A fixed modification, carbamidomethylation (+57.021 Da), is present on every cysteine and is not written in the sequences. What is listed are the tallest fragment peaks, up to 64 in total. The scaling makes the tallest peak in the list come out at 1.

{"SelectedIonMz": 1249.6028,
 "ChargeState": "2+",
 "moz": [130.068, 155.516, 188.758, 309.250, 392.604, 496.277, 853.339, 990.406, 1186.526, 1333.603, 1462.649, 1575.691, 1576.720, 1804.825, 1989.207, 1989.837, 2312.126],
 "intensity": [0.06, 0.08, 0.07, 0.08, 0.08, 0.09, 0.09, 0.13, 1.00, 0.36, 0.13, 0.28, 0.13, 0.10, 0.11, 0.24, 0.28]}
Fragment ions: 496.277 (b5); 853.339 (y7); 990.406 (y8); 1186.526 (y10); 1333.603 (y11); 1462.649 (y12); 1575.691 (y13); 2312.126 (y20)
Plausible peptides: {"ADPVLAQEVLEFPVHSQSECSR": "fairly confident, 90%"}
PTMs: only the fixed ones; Calculated mass: 2497.1907 Da; Mass error: +0.1 ppm; Intensity explained: 71%; Bonds covered: 8 of 21; Measured neutral mass: 2497.191 Da

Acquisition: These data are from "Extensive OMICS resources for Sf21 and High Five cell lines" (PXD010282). The study's record names Spodoptera frugiperda and Trichoplusia ni. The sample: strain: High Five; material: cells; extract: tryptic peptides, high pH reversed-phase prefractionated; method: MaxQuant Andromeda peak list, HCD FTMS. Digestion protease: trypsin. Fragment m/z values are singly charged equivalents where a charge could be assigned, and as recorded otherwise.